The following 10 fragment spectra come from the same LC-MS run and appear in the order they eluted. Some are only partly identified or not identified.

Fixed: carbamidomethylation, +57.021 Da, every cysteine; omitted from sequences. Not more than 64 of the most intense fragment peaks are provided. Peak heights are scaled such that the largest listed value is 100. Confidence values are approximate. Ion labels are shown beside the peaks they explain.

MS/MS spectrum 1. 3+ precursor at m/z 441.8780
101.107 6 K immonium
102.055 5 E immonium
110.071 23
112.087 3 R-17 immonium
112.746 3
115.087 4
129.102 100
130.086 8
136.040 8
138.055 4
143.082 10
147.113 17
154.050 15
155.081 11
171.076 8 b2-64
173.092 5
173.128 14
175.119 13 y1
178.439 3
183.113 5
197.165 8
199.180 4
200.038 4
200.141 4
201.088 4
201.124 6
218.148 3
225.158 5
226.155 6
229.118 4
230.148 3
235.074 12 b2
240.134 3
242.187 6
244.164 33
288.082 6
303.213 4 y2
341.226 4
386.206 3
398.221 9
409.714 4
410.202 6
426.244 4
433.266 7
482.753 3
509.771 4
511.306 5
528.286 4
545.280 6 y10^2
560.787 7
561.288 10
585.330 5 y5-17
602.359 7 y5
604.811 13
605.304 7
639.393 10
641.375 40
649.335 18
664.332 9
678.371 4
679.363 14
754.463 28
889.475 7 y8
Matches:
1) SM(ox)AEATDGLEKR [strong, 90%]
Bond coverage: 5 of 11 | Precursor neutral mass: 1322.612 Da | Order not shown by the fragments: S1-M2, A3-E4, A5-D7, G8-E10

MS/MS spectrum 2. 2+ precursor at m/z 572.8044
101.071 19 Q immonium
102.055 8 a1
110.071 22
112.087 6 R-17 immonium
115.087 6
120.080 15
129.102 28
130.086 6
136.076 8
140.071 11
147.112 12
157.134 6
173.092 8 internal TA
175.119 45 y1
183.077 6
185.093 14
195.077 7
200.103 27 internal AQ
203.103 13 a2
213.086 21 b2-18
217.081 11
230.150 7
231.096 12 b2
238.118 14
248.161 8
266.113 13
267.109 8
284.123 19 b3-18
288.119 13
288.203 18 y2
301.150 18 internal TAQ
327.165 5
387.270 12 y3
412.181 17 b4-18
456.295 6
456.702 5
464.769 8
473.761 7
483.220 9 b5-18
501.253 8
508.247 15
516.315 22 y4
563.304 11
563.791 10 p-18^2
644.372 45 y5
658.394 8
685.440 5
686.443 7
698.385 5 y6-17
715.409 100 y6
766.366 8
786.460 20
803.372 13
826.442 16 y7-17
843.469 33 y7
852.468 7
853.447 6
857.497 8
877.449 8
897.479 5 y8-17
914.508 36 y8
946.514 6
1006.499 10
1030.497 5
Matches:
1) ETAQAQEVIR [very strong, 99%]
Bond coverage: 8 of 9 | Precursor neutral mass: 1143.594 Da | Order not shown by the fragments: E1-T2

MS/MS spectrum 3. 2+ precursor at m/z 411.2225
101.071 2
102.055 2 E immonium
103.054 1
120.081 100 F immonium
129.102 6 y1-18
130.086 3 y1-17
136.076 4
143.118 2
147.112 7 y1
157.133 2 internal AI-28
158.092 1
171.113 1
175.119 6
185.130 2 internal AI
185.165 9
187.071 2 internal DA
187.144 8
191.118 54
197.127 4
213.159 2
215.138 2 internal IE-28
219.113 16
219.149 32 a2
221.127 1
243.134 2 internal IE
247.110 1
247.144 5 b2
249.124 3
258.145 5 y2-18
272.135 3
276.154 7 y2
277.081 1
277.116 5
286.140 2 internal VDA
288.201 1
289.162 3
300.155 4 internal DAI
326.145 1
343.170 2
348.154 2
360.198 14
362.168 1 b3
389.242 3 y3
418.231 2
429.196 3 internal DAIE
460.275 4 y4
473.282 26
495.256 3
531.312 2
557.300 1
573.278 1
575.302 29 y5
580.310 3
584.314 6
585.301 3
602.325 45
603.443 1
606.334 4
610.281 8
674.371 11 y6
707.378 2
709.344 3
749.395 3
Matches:
1) FVDAIEK [very strong, 98%]
Bond coverage: 6 of 6 | Precursor neutral mass: 820.430 Da | Order not shown by the fragments: none
Probably co-isolated: AFELANR/2 at m/z 410.72, with y1 175.119; b2 219.113; y2 289.162; b3 348.154; y3 360.198; y4 473.282; y5 602.325; y6 749.395

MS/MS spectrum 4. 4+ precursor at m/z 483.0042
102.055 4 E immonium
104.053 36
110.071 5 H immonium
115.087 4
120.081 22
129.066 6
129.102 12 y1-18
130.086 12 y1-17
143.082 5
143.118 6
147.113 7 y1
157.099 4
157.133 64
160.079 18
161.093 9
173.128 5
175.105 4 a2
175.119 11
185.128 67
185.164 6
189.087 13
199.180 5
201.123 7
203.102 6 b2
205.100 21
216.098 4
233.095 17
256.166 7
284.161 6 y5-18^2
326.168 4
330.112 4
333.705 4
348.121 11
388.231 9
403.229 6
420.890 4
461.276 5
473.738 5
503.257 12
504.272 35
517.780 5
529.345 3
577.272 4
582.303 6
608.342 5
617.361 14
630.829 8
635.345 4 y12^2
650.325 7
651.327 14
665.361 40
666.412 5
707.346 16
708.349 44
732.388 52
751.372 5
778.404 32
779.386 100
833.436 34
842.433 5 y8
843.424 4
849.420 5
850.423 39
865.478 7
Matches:
1) TTTNEIADKIAGEHSLTK [weak, 60%]
Precursor neutral mass: 1927.988 Da
Probably co-isolated: LAAGFDVNR/2 at m/z 481.76, with y1 175.119; b2 185.128; b3 256.166; y3 388.231; y4 503.257; y5 650.325; y6 707.346; y8 849.420

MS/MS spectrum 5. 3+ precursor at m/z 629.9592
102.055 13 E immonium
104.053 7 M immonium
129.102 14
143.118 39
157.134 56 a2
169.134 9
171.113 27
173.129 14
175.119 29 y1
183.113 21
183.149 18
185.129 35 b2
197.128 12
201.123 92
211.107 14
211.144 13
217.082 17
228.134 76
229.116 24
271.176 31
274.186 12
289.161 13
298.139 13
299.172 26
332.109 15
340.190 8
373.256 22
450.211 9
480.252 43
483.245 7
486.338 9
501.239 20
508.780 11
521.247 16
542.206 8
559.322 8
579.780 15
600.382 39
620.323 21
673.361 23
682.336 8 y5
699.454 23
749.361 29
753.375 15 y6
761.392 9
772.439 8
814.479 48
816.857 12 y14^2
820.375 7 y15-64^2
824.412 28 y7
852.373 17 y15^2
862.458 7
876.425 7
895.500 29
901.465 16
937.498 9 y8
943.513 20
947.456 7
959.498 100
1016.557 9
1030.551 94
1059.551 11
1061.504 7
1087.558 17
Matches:
1) ALAGMAECM(ox)IAANQHQR [weak, 45%]
2) ALAGM(ox)AECMIAANQHQR [very weak, 30%]
3) AIAGM(ox)AECMIAANQHQR [very weak, 15%]
Precursor neutral mass: 1886.856 Da
Probably co-isolated: VPNADFIPDNR/2 at m/z 629.31, with b2 197.128; y2 289.161; y4 501.239; y6 761.392; y7 876.425; y8 947.456; y9 1061.504

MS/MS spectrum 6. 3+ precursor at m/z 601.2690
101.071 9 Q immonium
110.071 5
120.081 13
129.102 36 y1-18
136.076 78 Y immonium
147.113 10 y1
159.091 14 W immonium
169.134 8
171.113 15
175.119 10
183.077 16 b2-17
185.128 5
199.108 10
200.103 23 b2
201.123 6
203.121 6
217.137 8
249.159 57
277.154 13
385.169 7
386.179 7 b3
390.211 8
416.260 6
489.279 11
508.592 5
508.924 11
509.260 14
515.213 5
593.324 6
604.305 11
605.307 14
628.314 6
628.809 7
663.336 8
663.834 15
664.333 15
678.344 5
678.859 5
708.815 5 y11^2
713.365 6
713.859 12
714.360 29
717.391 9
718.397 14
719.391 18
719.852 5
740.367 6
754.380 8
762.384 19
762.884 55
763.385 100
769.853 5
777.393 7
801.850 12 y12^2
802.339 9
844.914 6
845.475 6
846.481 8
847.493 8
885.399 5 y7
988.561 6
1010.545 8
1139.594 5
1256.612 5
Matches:
1) AQWCNKEYDDLMTK [very weak, 35%]
2) AQWCNKEFDDLM(ox)TK [very weak, 25%]
Precursor neutral mass: 1800.785 Da
Probably co-isolated: LYPTADEYKLDVASGR/3 at m/z 599.97, with y1 175.119; b2 277.154; y4 390.211; y5 489.279; y6 604.305; y7 717.391

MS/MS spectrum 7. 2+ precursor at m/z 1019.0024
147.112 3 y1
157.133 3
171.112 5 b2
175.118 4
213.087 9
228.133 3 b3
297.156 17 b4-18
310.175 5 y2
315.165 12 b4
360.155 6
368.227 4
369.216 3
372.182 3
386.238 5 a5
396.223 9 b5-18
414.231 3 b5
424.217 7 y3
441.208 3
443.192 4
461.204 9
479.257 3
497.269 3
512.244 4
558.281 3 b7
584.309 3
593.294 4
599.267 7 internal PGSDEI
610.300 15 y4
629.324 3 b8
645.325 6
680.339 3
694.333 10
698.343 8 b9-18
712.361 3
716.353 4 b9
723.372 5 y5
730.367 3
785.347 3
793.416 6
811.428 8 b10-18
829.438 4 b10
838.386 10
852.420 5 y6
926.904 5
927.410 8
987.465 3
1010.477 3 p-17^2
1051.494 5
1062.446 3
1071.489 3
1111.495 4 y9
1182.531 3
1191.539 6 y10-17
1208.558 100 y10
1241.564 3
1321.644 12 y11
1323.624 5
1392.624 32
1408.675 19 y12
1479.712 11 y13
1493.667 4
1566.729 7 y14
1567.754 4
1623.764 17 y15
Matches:
1) VAGSVGSASLPGSDEIWNYK [very strong, 99%]
Bond coverage: 16 of 19 | Precursor neutral mass: 2035.990 Da | Order not shown by the fragments: V1-A2, G12-D14

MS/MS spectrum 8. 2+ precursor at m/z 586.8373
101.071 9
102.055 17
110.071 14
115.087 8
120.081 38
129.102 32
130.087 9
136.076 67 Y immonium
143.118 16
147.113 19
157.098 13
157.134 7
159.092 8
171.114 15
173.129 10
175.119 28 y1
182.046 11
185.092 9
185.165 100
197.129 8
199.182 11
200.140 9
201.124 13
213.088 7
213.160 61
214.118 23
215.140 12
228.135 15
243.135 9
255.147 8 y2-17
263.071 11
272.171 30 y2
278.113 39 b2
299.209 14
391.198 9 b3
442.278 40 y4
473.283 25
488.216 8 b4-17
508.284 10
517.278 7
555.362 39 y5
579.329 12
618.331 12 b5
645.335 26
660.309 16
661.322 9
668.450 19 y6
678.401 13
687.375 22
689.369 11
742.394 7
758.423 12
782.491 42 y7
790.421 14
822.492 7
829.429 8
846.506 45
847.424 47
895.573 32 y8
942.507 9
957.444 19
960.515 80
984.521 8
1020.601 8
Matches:
1) YNLNLIGIPR [strong, 90%]
Bond coverage: 7 of 9 | Precursor neutral mass: 1171.660 Da | Order not shown by the fragments: Y1-N2, G7-I8

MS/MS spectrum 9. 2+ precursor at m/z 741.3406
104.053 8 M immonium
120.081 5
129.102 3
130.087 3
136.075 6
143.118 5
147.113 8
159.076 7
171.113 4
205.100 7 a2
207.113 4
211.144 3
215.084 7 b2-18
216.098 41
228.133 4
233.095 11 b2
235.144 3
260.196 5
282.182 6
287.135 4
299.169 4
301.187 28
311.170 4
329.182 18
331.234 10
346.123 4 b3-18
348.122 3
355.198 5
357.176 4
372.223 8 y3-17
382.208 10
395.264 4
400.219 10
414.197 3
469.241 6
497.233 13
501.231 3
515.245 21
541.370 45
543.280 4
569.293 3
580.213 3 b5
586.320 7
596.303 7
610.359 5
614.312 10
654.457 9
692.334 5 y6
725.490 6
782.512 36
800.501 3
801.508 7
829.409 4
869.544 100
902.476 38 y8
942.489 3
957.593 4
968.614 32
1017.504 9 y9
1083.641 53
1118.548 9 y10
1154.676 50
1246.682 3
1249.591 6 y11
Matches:
1) MTMTDPLGDMLTR [strong, 90%]
Bond coverage: 5 of 12 | Precursor neutral mass: 1480.667 Da | Order not shown by the fragments: M1-T2, P6-L7, G8-R13
Probably co-isolated: TGGLADVSGALPIALK/2 at m/z 741.93, with y1 147.113; b2 159.076; b3 216.098; y2 260.196; b4 329.182; y3 331.234; b5 400.219; b6 515.245; y5 541.370; b7 614.312; y6 654.457; y7 725.490; y8 782.512; b10 829.409; y9 869.544; b11 942.489; y10 968.614; y11 1083.641; y12 1154.676

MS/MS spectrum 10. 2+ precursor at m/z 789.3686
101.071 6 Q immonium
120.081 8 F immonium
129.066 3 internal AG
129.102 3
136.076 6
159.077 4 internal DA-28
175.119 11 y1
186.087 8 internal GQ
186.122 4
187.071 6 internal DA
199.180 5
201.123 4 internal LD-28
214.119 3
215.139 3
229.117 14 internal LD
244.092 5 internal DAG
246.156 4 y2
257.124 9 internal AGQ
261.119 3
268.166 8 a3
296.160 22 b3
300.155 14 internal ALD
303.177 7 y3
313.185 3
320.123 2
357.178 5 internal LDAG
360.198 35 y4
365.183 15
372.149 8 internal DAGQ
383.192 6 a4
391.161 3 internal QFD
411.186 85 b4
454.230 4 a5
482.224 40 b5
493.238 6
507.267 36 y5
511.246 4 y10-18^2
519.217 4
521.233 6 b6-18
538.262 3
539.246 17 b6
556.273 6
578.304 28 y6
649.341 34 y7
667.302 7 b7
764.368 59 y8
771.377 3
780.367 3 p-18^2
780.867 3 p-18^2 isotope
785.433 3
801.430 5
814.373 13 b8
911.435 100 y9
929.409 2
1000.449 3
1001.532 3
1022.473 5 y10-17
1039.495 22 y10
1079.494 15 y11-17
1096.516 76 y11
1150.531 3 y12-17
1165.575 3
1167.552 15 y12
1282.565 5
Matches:
1) (pyro)-QALDAGQFDAAFGGAR [very strong, 99%]
Bond coverage: 13 of 15 | Precursor neutral mass: 1576.723 Da | Order not shown by the fragments: Q1-L3

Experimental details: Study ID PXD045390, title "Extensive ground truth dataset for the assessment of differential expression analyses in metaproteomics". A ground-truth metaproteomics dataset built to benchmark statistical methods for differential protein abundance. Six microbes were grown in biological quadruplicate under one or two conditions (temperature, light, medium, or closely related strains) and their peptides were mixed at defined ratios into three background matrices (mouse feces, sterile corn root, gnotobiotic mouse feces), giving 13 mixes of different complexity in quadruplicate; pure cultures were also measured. The proteins underwent trypsin digestion. Instrument: Orbitrap Exploris 480 (fragmentation by HCD).